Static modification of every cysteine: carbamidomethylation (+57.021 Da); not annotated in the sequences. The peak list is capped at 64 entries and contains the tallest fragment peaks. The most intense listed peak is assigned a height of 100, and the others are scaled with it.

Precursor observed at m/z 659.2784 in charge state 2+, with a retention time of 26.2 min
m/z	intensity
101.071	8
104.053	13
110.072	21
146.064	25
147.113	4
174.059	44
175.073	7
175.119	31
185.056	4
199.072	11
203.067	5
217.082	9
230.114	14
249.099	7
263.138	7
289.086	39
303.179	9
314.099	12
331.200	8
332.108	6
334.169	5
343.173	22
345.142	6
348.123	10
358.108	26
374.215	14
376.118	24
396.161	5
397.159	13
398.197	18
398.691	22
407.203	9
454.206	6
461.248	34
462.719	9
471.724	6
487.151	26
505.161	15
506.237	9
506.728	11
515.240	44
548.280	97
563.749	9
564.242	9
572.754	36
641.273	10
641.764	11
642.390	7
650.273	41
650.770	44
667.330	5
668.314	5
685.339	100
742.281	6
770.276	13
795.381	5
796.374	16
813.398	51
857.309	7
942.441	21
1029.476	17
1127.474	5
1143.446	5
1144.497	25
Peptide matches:
1) [+42.0106]-MDSEQHSSAQR (prob. 99%)
Mods: acetylation on the N-terminus
Calculated mass: 1316.5415 Da
Mass error: +0.5 ppm
Matched intensity: 92%
Bond coverage: 10 of 10
Source protein: Inositol polyphosphate-5-phosphatase K (INPP5K, A0A8V1AJM9)
Precursor neutral mass: 1316.542 Da
Order not fixed by the main ion series: none
Ion assignments: [(685.34, "y6"), (548.28, "y5"), (813.40, "y7"), (174.06, "b1"), (650.77, "precursor-NH3++"), (515.24, "y9++"), (650.27, "precursor-H2O++"), (289.09, "b2"), (572.75, "y10++"), (461.25, "y4"), (175.12, "y1"), (487.15, "b4-H2O"), (358.11, "b3-H2O"), (146.06, "a1"), (1144.50, "y10"), (376.12, "b3"), (398.69, "y7-NH3++"), (343.17, "y6++"), (942.44, "y8"), (110.07, "H immonium"), (398.20, "y7-H2O++"), (1029.48, "y9"), (796.37, "y7-NH3"), (505.16, "b4"), (374.22, "y3"), (770.28, "b6"), (104.05, "M immonium"), (314.10, "internal DSE-H2O"), (199.07, "internal SE-H2O"), (506.73, "y9-NH3++"), (348.12, "a3"), (563.75, "y10-H2O++"), (407.20, "y7++"), (462.72, "y8-H2O++"), (217.08, "internal SE"), (506.24, "y9-H2O++"), (564.24, "y10-NH3++"), (303.18, "y2"), (101.07, "Q immonium"), (175.07, "internal SS"), (857.31, "b7"), (471.72, "y8++"), (332.11, "internal DSE"), (345.14, "internal SEQ"), (742.28, "a6"), (1127.47, "y10-NH3"), (1143.45, "b10"), (203.07, "internal DS"), (334.17, "y6-H2O++"), (667.33, "y6-H2O"), (668.31, "y6-NH3"), (795.38, "y7-H2O"), (185.06, "internal DS-H2O")]

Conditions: Recorded for this sample: organism: Gallus gallus; fraction: high-pH fraction 7. Peptides were produced with trypsin as the protease. Precursors were fragmented using HCD; instrument: Q Exactive.